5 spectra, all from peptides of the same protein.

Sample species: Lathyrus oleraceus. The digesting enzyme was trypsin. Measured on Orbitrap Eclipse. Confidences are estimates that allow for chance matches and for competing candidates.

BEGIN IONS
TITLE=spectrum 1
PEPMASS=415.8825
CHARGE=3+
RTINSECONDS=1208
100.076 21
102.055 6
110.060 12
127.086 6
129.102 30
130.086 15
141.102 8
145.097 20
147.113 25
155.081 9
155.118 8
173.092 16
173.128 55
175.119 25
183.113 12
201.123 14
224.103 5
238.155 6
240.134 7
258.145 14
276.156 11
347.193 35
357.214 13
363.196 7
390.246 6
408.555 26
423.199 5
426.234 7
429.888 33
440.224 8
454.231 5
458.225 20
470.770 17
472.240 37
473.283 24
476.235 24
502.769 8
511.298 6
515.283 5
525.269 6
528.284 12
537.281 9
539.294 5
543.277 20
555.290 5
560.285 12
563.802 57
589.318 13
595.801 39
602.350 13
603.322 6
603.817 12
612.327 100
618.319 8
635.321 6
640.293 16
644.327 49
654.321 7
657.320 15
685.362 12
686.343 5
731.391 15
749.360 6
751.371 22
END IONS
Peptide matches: {"KLDDANLEAEK": 0.99}
Peak labels: 472.240 is b4; 347.193 is y3; 129.102 is y1-18; 147.113 is y1; 476.235 is y4; 458.225 is y4-18; 543.277 is b5; 640.293 is b6-17; 657.320 is b6; 130.086 is y1-17; 258.145 is y2-18; 589.318 is y5; 357.214 is b3; 276.156 is y2; 102.055 is Imm-E; 525.269 is b5-18; 454.231 is b4-18; 515.283 is a5

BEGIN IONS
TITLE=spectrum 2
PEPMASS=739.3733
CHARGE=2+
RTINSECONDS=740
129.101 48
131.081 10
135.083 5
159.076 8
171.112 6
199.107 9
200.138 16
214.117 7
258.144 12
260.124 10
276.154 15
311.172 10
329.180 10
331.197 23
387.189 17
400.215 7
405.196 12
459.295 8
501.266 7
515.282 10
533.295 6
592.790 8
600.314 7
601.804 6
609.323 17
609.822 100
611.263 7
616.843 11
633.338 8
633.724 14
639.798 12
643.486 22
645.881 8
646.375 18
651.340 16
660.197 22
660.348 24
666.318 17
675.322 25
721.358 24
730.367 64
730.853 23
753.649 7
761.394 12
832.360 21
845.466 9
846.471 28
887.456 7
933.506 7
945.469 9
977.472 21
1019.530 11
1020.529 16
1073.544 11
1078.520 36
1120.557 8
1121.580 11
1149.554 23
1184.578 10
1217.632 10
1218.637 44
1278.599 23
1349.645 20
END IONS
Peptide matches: {"KAEATSEDLKEEK": 0.99}
Peak labels: 730.367 is prec-18^2; 129.101 is y1-18; 1078.520 is y9; 675.322 is y12^2; 730.853 is prec-17^2; 1278.599 is y11; 1149.554 is y10; 832.360 is b8; 977.472 is y8; 1349.645 is y12; 646.375 is y5; 666.318 is b12^2; 387.189 is y3-18; 200.138 is b2; 276.154 is y2; 258.144 is y2-18; 761.394 is y6; 639.798 is y11^2; 405.196 is y3; 1073.544 is b10; 329.180 is b3; 515.282 is y4-18; 260.124 is internal ATS; 1184.578 is b11-18; 311.172 is b3-18; 592.790 is b11-18^2; 501.266 is b5; 400.215 is b4; 601.804 is b11^2; 533.295 is y4

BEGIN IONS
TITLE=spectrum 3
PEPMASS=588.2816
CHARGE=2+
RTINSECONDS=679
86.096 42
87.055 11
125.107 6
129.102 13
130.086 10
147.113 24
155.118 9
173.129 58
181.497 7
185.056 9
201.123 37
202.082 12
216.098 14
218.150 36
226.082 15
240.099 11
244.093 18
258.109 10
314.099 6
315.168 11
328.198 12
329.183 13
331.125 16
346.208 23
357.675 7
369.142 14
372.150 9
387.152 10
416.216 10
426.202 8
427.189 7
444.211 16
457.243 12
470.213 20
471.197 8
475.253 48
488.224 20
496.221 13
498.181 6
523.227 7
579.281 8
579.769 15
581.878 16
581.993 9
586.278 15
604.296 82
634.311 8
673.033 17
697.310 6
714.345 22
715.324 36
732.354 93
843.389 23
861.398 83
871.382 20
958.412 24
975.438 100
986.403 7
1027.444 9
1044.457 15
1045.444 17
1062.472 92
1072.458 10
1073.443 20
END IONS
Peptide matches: {"LSNEQEEQAK": 0.99}
Peak labels: 975.438 is y8; 732.354 is y6; 1062.472 is y9; 861.398 is y7; 604.296 is y5; 173.129 is a2; 475.253 is y4; 86.096 is Imm-L/I; 201.123 is b2; 218.150 is y2; 715.324 is y6-17; 958.412 is b8; 147.113 is y1; 843.389 is y7-18; 346.208 is y3; 714.345 is y6-18; 488.224 is y8^2; 244.093 is internal NE; 1045.444 is y9-17; 331.125 is internal SNE; 444.211 is b4; 579.769 is prec-17^2; 226.082 is internal NE-18; 1044.457 is y9-18; 216.098 is internal NE-28; 369.142 is internal EQE-18; 329.183 is y3-17; 129.102 is y1-18; 202.082 is internal SN; 457.243 is y4-18; 328.198 is y3-18; 87.055 is Imm-N; 240.099 is internal EQ-18; 315.168 is b3; 130.086 is y1-17; 387.152 is internal EQE; 416.216 is a4; 258.109 is internal EQ; 372.150 is internal NEQ; 426.202 is b4-18; 579.281 is prec-18^2; 523.227 is y9-17^2; 357.675 is y6-18^2

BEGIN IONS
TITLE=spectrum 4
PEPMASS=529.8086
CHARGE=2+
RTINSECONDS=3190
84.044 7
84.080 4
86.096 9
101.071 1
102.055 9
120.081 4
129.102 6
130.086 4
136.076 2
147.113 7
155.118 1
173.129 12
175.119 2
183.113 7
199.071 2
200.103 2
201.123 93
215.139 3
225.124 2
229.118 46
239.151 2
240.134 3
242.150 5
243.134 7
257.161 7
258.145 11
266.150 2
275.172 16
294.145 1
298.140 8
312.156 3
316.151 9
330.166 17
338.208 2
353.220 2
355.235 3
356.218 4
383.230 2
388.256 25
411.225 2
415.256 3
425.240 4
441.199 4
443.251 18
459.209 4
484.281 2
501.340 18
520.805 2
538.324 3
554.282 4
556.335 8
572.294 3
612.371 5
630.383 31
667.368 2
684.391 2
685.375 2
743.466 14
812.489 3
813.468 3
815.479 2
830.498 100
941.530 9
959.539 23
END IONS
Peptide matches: {"VESIEILQK": 0.99}
Peak labels: 830.498 is y7; 201.123 is a2; 229.118 is b2; 630.383 is y5; 388.256 is y3; 959.539 is y8; 443.251 is internal SIEI; 501.340 is y4; 330.166 is internal ESI; 275.172 is y2; 743.466 is y6; 258.145 is y2-17; 316.151 is b3; 86.096 is Imm-L/I; 102.055 is Imm-E; 941.530 is y8-18; 298.140 is b3-18; 147.113 is y1; 84.044 is Imm-E-18; 257.161 is y2-18; 243.134 is internal IE; 129.102 is y1-18; 242.150 is internal LQ; 612.371 is y5-18; 356.218 is internal IEI; 130.086 is y1-17; 84.080 is Imm-K-17; 459.209 is internal ESIE; 312.156 is internal ESI-18; 215.139 is internal IE-28; 813.468 is y7-17; 355.235 is internal ILQ; 812.489 is y7-18; 520.805 is prec-18^2; 411.225 is b4-18; 338.208 is internal IEI-18; 225.124 is internal IE-18; 101.071 is Imm-Q

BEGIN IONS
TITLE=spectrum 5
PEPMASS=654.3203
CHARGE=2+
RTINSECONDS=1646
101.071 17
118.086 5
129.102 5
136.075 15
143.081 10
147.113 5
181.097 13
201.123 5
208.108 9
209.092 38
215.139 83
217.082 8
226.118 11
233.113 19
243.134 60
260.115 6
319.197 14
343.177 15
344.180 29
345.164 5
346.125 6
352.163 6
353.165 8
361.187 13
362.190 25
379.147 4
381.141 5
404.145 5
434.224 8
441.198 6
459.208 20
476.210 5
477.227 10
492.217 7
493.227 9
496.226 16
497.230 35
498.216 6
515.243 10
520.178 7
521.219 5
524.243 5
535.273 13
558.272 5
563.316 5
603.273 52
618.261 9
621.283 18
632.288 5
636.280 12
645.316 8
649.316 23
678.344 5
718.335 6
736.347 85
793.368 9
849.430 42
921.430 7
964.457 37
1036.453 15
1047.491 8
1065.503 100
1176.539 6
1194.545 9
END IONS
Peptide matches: {"LETDLSNTDTAK": 0.99}
Peak labels: 1065.503 is y10; 736.347 is y7; 215.139 is a2; 243.134 is b2; 849.430 is y8; 964.457 is y9; 344.180 is b3; 649.316 is y6; 459.208 is b4; 319.197 is y3; 535.273 is y5; 1194.545 is y11; 1047.491 is y10-18; 645.316 is prec-18^2; 217.082 is internal TD; 434.224 is y4; 441.198 is b4-18; 1176.539 is y11-18; 718.335 is y7-18; 346.125 is internal ETD; 201.123 is y2-17; 147.113 is y1; 632.288 is y6-17; 129.102 is y1-18

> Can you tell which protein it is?
MAR-binding filament-like protein 1-1 (KIW84_074473, A0A9D4ZZZ5, Pisum sativum).

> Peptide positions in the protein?
LSNEQEEQAK (279-288), LETDLSNTDTAK (335-346), VESIEILQK (357-365), KLDDANLEAEK (591-601), KAEATSEDLKEEK (647-659).

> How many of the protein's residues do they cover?
55 of its 829 residues (7%).